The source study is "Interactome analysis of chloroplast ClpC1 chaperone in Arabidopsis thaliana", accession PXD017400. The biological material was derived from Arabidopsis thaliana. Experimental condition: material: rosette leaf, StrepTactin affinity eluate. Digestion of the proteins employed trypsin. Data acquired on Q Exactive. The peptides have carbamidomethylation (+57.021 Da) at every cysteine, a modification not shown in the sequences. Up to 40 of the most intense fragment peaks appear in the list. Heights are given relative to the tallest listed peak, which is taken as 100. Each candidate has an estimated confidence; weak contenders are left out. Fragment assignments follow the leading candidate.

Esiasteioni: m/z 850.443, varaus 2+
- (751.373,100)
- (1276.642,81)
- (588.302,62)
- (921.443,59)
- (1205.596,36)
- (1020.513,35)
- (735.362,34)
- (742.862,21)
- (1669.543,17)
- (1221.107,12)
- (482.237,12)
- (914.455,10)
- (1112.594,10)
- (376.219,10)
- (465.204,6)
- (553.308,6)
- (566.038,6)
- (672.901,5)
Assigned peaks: y_4 at 376.219 | y_6 +PD at 588.302 | y_7 +F at 735.362 | y_8 +W at 921.443 | y_9 +V at 1020.513 | y_11 +GQ at 1205.596 | y_12 +A at 1276.642 | y_14^2+ +PQ at 751.373 | b_10 at 1112.594 | y_14-NH3^2+ at 742.862 | int PQAGQ at 482.237
Proposed peptides:
1) VVPQAGQVWFPDSAAK (prob. 99%)
Mods: none; Calculated mass: 1698.8730 Da; Measured neutral mass: 1698.871 Da